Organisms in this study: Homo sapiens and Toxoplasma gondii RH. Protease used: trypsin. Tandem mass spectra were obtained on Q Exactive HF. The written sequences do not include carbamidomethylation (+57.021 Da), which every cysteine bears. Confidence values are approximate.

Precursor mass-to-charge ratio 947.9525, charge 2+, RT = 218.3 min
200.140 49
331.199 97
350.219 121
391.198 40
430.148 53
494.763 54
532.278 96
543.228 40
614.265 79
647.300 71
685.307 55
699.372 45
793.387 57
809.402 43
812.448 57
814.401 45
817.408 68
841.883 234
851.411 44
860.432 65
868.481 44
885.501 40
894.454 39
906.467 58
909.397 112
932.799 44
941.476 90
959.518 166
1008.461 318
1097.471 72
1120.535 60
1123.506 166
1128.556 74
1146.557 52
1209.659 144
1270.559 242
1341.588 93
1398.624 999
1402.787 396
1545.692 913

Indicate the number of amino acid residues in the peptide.
Number of residues: 16.

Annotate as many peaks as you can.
{"y4": 532.278, "y5": 647.300, "y7": 909.397, "y8": 1008.461, "y9": 1123.506, "y10": 1270.559, "y11": 1341.588, "y12": 1398.624, "y13": 1545.692, "y14^2+": 841.883, "b3": 350.219}

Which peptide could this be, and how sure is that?
1. LVHFGAFDVFDDEEVR [0.99]

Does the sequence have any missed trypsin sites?
None.

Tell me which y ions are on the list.
y4, y5, y7, y8, y9, y10, y11, y12, y13 and y14.

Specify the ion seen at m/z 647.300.
At m/z 647.300: y5, corresponding to the last 5 residues (DEEVR), charge 1+.